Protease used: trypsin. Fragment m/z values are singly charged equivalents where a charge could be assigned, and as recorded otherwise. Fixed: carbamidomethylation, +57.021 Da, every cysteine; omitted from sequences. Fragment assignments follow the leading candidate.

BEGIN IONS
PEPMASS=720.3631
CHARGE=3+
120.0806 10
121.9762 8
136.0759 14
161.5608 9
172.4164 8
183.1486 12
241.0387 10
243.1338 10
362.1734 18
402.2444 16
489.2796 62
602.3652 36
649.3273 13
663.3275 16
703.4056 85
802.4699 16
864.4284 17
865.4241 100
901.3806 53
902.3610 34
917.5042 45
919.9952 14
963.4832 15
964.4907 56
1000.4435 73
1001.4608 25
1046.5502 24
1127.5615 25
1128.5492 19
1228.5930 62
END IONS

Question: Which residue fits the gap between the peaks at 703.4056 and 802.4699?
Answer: The distance between the peaks is 99.0643, which fits the residue mass of valine (V), 99.0684.

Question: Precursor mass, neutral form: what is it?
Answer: Taking the proton mass 1.00728 off the m/z and then multiplying by 3 gives 2158.067 Da.

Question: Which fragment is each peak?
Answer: 136.0759 imm(Y), 243.1338 int. LE, 402.2444 y4+, 489.2796 y5+, 602.3652 y6+, 703.4056 y7+, 802.4699 y8+, 864.4284 y17-NH3++, 901.3806 b8+, 917.5042 y9+, 964.4907 b18++, 1000.4435 b9+, 1046.5502 y10+

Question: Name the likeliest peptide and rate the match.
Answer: YNHVNSGEVLEDVTLSVAGR - firm, 99%

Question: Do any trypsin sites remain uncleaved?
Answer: Zero.

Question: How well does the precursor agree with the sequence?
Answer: With a calculated m/z of 720.3624, the error comes to +0.9 ppm.

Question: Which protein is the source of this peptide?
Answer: Lysine--tRNA ligase (LOC113493447, A0A7E5VG71, Trichoplusia ni), residues 113 to 132.

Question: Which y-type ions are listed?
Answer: y4, y5, y6, y7, y8, y9 and y10.